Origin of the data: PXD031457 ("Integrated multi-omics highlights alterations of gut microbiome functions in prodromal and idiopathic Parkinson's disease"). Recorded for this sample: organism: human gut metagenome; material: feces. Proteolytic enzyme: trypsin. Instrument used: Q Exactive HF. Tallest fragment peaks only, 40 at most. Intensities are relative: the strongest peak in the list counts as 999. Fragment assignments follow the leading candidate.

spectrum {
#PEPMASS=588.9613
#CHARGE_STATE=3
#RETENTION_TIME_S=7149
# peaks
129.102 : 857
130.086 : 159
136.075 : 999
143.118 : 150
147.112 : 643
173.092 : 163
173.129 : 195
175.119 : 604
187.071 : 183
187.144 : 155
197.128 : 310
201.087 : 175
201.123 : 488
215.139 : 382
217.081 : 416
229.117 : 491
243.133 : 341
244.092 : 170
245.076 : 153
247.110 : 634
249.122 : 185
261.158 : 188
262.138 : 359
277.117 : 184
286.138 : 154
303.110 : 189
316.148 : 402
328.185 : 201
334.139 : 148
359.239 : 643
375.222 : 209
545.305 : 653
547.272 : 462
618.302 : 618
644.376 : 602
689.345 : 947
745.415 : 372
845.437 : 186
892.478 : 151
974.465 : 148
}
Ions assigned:
y1 +R	175.12
y3 +AL	359.24
y5 +AD	545.31
y6 +V	644.38
y7 +T	745.42
y8 +F	892.48
b2 +TD	217.08
VAD internal	286.14
Matches:
- TDDELEAVFTVADALR [90%]
Theoretical neutral mass: 1763.8578 Da
Explained intensity: 25%
Bond coverage: 7 of 15
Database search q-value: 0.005
Precursor neutral mass: 1763.862 Da
Order taken from the database: T1-D2, D3-V8, A12-D13, A14-L15
Looks chimeric with: SDIVDLFEGVAAGDLDK (3+), giving y1 147.11, y2 262.14, b3 316.15, y3 375.22, y5 547.27, y7 689.35, y9 845.44